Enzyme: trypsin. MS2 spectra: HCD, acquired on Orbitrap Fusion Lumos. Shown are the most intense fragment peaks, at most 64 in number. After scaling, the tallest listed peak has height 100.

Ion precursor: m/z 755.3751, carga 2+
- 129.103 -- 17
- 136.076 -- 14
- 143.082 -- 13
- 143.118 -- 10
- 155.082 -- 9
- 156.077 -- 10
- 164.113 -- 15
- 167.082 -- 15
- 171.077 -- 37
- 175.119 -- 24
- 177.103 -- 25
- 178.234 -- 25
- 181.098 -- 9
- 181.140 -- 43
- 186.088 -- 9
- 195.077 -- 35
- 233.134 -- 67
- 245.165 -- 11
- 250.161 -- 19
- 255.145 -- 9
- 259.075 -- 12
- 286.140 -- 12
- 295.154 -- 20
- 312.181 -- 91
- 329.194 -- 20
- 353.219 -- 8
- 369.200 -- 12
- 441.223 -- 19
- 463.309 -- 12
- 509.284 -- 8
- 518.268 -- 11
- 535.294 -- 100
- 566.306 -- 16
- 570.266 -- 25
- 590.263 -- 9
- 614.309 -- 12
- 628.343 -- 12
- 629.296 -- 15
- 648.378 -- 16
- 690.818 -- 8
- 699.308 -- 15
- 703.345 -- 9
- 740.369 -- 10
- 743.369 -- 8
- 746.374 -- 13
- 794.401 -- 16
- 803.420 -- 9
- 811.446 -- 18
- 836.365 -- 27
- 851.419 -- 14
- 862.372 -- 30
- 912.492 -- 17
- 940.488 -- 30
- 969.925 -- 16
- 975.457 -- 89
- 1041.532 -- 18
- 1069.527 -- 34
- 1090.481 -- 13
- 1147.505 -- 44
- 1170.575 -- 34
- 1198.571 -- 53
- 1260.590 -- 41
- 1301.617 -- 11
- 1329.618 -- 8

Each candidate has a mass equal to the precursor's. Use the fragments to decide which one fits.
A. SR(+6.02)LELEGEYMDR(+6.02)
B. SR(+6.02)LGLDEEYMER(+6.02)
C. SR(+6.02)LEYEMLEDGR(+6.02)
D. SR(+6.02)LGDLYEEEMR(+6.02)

Option D: SR(+6.02)LGDLYEEEMR(+6.02). Matching b and y ions: 6 for A, 10 for B, 5 for C and 18 for D.

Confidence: 99%
Interpreted peaks: 136.076 is imm. Y, 164.113 is y1-17, 181.140 is y1, 233.134 is b2-17, 250.161 is b2, 286.140 is int LGD, 295.154 is y2-17, 312.181 is y2, 441.223 is y3, 518.268 is b5-17, 535.294 is b5, 570.266 is y4, 648.378 is b6, 699.308 is y5, 703.345 is y11-17(2+), 746.374 is parent-18(2+), 811.446 is b7, 862.372 is y6, 912.492 is a8, 940.488 is b8, 975.457 is y7, 1041.532 is a9, 1069.527 is b9, 1090.481 is y8, 1147.505 is y9, 1170.575 is a10, 1198.571 is b10, 1260.590 is y10, 1301.617 is a11, 1329.618 is b11